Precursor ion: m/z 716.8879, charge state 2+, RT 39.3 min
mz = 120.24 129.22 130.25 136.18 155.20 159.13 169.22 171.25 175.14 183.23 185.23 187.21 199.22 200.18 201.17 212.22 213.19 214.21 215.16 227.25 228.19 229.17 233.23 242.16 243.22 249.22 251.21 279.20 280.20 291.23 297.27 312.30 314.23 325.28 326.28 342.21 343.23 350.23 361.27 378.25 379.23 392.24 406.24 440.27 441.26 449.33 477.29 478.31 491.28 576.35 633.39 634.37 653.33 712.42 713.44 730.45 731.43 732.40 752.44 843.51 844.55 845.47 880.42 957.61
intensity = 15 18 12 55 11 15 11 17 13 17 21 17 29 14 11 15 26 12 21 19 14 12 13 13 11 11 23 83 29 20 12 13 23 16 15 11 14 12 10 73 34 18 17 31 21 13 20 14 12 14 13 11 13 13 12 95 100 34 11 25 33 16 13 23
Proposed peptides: {"YDVVILPGGLDGSK": "99%"}
PTMs: none
Theoretical neutral mass: 1431.7609 Da
Mass error: +0.2 ppm
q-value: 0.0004
Protein match: Protein dj-1beta (LOC551882, A0A7M7GPV3)
Species: Apis mellifera
Neutral mass: 1431.761 Da
Order not fixed by the main ion series: Y1-D2, G9-L10, G12-K14
Fragment ions:
251.21: a2
279.20: b2
291.23: y3
350.23: a3
378.25: b3
406.24: y4
449.33: a4
477.29: b4
576.35: y6
633.39: y7
712.42: y8-18
730.45: y8
843.51: y9

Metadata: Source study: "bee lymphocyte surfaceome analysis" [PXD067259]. The biological source of the sample is Apis mellifera. Proteolysis was carried out with trypsin. Mass spectrometer Orbitrap Exploris 240, fragmentation HCD. Fragment tolerance: 0.5 m/z.